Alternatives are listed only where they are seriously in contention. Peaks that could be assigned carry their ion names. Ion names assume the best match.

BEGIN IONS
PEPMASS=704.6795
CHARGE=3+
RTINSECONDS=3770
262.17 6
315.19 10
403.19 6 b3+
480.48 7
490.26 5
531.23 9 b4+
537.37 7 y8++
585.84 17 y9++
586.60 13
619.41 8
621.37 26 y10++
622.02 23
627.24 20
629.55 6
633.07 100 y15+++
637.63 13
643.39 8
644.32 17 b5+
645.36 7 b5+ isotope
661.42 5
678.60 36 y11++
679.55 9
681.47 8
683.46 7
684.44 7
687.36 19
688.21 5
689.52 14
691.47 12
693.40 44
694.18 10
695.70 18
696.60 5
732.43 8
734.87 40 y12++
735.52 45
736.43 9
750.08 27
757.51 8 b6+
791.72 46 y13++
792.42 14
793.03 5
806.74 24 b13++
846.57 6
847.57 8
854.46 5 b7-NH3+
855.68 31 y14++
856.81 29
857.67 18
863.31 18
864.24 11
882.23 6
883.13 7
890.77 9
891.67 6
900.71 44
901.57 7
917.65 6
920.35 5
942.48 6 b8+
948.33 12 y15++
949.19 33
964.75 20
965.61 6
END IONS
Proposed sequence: SEWQILNAPHFEC[Carbamidomethyl]VPER, 0.99
Error: +12.9 ppm; Intensity explained: 39%; Bond coverage: 9 of 16; Neutral mass: 2111.017 Da; Residues whose order the peaks leave open: S1-E2, H10-C13, V14-R17

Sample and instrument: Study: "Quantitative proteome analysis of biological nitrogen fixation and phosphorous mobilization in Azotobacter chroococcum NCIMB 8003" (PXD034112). Label-free quantitative proteomics of the free-living diazotroph Azotobacter chroococcum grown under nitrogen-fixing (diazotrophic) and/or phosphorus-mobilizing conditions. Cells were sampled at matched growth and consumption rates to compare proteome changes between conditions. The dataset was later reanalysed to test how statistical methods affect functional enrichment. Sample details: organism: Azotobacter chroococcum; strain: NCIMB 8003; material: cells. Peptides were generated by digestion with trypsin. Precursors were fragmented using CID; instrument: Orbitrap Fusion. Fragments were measured at unit resolution, so match them within 0.5 m/z.